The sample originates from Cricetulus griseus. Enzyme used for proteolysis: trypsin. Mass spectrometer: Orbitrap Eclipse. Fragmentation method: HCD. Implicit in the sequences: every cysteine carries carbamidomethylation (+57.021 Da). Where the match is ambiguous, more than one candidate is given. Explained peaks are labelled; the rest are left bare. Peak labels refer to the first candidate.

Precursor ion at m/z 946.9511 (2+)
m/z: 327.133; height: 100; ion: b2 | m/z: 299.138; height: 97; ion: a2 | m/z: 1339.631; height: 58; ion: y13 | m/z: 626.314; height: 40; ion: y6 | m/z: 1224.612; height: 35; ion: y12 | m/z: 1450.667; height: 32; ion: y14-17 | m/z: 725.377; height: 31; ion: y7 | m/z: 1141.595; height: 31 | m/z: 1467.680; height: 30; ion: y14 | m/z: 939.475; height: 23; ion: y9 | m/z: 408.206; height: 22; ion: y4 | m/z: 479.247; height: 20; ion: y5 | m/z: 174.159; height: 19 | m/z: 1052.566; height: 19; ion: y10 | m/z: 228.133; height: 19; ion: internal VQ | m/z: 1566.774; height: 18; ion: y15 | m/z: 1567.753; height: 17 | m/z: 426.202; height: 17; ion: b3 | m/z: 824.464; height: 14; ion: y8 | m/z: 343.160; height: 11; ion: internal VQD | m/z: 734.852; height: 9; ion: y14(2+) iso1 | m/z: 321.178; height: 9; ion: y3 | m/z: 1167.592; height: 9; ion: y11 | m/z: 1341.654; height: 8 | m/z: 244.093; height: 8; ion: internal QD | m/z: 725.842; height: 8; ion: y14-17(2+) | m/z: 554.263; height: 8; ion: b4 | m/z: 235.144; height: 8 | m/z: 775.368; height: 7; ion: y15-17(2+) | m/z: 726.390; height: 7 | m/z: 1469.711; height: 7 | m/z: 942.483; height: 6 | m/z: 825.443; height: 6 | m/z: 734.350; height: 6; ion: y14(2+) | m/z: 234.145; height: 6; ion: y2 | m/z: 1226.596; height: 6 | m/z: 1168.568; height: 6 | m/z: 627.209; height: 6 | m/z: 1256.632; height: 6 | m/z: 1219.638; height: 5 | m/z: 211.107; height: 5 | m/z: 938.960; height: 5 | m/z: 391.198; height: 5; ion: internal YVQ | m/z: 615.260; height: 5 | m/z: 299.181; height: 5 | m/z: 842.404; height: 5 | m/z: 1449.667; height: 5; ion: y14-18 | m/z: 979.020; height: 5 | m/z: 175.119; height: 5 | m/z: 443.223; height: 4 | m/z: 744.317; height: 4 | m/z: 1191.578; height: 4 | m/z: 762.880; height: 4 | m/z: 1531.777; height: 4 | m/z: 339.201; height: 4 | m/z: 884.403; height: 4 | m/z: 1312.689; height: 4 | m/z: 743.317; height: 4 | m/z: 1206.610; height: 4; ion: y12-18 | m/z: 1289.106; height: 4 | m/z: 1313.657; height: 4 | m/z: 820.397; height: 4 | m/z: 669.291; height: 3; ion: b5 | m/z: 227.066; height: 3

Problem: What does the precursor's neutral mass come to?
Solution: 1891.888 Da. Working: subtract the proton mass 1.00728 from the m/z, then multiply by 2.

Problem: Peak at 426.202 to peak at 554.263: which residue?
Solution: The gap is 128.061, which matches glutamine (Q), residue mass 128.059.

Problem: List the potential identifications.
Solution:
1) YYVQDGDLDVVFASSSK [0.99]

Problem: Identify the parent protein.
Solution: Cation-independent mannose-6-phosphate receptor (Igf2r, A0A8C2MX50), residues 2216 to 2232.

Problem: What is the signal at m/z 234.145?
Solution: Ion y2 is the peak at m/z 234.145: the last 2 residues (SK), charge 1+.

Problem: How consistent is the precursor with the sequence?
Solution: Calculation gives m/z 946.9493, hence an error of +1.9 ppm.